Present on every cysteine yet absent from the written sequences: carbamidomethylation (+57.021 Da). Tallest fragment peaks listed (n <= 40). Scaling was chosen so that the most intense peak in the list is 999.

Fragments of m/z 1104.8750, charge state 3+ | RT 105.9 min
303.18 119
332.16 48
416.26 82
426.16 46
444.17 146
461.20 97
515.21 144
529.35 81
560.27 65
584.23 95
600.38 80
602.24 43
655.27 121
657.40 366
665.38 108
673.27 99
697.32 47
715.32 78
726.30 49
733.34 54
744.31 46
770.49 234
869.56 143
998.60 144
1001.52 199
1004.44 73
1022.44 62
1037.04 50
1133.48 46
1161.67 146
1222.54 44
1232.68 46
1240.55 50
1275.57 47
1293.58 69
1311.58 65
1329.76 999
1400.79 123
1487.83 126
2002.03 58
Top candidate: SDVGSTSVSMAFAAPSGSDASAPAYEVLGALLGAR (firm, 99%)
PTMs: none
Chemical formula: C142H226N38O51S
Precursor mass error: +1.6 ppm
Intensity explained: 86%
Taxon: Ectocarpus siliculosus
Identified fragments:
- y3, 303.18
- int(PAY), 332.16
- y4, 416.26
- int(PSGSD), 444.17
- int(PAYE), 461.20
- int(PSGSDA), 515.21
- y5, 529.35
- int(PAYEV), 560.27
- y6, 600.38
- y7, 657.40
- y13²⁺, 665.38
- b8-H2O, 715.32
- b8, 733.34
- y8, 770.49
- y9, 869.56
- y10, 998.60
- y21²⁺, 1001.52
- b11-H2O, 1004.44
- b11, 1022.44
- y22²⁺, 1037.04
- y11, 1161.67
- b13-H2O, 1222.54
- b13, 1240.55
- b14-H2O, 1293.58
- b14, 1311.58
- y13, 1329.76
- y14, 1400.79
- y15, 1487.83
- y21, 2002.03

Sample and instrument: In terms of species, the sample is from Ectocarpus siliculosus. Recorded for this sample: strain: Ec32; material: histones from isolated nuclei; extract: acid-extracted histones, SDS-PAGE gel band, protease digest. Proteins were subjected to digestion with trypsin. The mass spectrometer used was Q Exactive HF-X, with HCD as the fragmentation method.